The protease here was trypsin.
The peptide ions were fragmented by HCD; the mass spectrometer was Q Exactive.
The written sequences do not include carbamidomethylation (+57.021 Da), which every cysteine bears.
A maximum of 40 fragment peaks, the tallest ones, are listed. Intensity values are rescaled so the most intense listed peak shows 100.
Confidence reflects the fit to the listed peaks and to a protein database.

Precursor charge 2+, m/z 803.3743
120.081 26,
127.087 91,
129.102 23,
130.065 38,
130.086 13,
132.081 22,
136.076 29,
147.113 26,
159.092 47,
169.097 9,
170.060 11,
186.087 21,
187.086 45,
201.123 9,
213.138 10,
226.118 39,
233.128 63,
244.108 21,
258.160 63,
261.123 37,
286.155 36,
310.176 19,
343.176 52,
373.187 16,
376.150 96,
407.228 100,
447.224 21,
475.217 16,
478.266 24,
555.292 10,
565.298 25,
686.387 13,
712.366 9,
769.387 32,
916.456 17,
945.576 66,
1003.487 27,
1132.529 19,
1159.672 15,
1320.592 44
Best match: VWGMESFGFSAPYK
Match confidence: very high
Molecular formula: C77H104N16O20S; Backbone bonds with an ion: 12 of 13; Precursor neutral mass: 1604.734 Da; Order taken from the database: V1-W2
Labelled peaks:
y1	147.113
y2	310.176
y3	407.228
y4	478.266
y5	565.298
y6	712.366
y7	769.387
y8	916.456
y9	1003.487
y10	1132.529
y12	1320.592
b2	286.155
b3	343.176
y1-H2O	129.102
y1-NH3	130.086
a2	258.160
int(AP)	169.097
int(PY-CO)	233.128
int(WG)	244.108
int(PY)	261.123
F immonium	120.081
Y immonium	136.076
W immonium	159.092